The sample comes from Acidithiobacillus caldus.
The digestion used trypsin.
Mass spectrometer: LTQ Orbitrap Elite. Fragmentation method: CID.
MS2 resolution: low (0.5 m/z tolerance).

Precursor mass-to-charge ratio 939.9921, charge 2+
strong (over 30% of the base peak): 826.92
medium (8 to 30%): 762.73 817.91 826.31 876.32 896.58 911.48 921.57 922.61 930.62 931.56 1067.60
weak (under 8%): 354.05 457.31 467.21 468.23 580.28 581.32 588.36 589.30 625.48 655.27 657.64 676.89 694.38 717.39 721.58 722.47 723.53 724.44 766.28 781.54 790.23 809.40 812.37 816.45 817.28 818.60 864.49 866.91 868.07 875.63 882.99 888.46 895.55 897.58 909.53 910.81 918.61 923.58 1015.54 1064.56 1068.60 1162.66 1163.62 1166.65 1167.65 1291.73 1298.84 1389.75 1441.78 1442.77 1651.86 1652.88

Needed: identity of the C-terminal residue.
Lysine, symbol K.

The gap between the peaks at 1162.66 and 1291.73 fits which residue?
For a gap of 129.07, the match is glutamate (E), with residue mass 129.04.

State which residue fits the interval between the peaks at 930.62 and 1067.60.
Taking the difference yields 136.98, in agreement with histidine (H), residue mass 137.06.

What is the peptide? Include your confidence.
NIPIGSMVHNVEMRPGK - near certain, 99%

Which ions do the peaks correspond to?
- 826.92: y15^2+
- 817.91: y15-H2O^2+ or y15-NH3^2+
- 1067.60: y9
- 930.62: y8
- 921.57: a9
- 721.58: y13^2+
- 588.36: y5
- 1068.60: y9 isotope
- 1166.65: y10
- 717.39: y6
- 1651.86: y15
- 1291.73: b12
- 1652.88: y15 isotope
- 1442.77: y13 isotope
- 1441.78: y13
- 812.37: b8
- 1162.66: b11
- 882.99: y16^2+
- 589.30: y5 isotope
- 816.45: y7
- 1163.62: b11 isotope
- 1167.65: y10 isotope
- 457.31: y4

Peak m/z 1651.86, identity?
That peak, m/z 1651.86, is y15: the last 15 residues (PIGSMVHNVEMRPGK), charge 1+.

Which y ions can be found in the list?
y4, y5, y6, y7, y8, y9, y10, y13, y15 and y16.

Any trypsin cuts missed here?
No.

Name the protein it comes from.
Large ribosomal subunit protein uL2 (rplB, A0A1E7YR22), residues 134 to 150.